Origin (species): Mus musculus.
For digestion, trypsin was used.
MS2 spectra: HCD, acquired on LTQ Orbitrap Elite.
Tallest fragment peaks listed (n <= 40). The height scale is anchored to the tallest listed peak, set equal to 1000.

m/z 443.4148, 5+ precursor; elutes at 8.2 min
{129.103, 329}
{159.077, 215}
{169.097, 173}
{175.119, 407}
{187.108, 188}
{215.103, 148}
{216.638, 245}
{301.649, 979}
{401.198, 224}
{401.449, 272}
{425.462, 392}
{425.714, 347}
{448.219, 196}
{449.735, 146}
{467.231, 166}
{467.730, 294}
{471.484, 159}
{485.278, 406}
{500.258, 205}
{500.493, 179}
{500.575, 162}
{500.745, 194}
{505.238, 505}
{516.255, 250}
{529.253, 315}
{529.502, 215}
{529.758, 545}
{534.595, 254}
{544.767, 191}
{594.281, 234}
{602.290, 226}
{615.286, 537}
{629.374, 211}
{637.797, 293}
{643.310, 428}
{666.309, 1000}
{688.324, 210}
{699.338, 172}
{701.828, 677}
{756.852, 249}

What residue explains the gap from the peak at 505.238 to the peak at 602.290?
A difference of 97.052 is observed; it matches proline (P), residue mass 97.053.

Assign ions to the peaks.
175.119 y1 +R | 448.219 y4 +ASD | 505.238 y5 +G | 602.290 y6 +P | 301.649 y6^2 | 529.758 y9^2 +YRH | 594.281 y10^2 +E | 637.797 y11^2 +S | 666.309 y12^2 +G | 701.828 y13^2 +A | 500.575 y14^3 +P | 643.310 y18^3 | 215.103 b2 +VD | 187.108 a2 | 159.077 internal TG | 169.097 internal PA

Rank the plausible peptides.
1. VDANRTGPAGSEYRHPGASDR | 99%

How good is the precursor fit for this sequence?
Compared with the calculated m/z (443.4147), the error amounts to +0.3 ppm.

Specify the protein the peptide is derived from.
Pleiotropic regulator 1 (Plrg1, Q922V4), residues 136 to 156.

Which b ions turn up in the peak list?
b2.

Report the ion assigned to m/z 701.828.
At m/z 701.828: y13^2, corresponding to the last 13 residues (AGSEYRHPGASDR), charge 2+.